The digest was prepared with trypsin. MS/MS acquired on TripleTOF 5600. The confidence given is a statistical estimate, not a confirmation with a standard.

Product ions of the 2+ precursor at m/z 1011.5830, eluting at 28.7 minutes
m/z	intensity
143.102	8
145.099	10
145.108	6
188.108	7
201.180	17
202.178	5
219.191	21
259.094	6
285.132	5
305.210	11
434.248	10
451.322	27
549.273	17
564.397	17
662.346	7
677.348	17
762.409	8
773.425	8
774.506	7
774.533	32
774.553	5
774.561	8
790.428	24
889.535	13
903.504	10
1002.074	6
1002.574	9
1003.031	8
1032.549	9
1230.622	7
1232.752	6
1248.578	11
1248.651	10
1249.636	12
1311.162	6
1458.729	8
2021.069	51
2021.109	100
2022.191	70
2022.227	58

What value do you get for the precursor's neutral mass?
2021.151 Da; that is (m/z − 1.00728) times 2.

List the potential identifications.
[iTRAQ8plex]-EDQLLETDPILK[iTRAQ8plex]
Match confidence: 99%

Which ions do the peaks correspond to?
774.533 is y4+ | 451.322 is y1+ | 790.428 is b4+ | 549.273 is b2+ | 677.348 is b3+ | 564.397 is y2+ | 305.210 is cleaved tag | 434.248 is b1+ | 1248.651 is b8+ | 903.504 is b5+ | 1002.574 is precursor-H2O++ | 1032.549 is b6+ | 1230.622 is b8-H2O+ | 1232.752 is y8+

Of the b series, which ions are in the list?
b1, b2, b3, b4, b5, b6 and b8.

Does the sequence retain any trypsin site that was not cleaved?
Count: 0.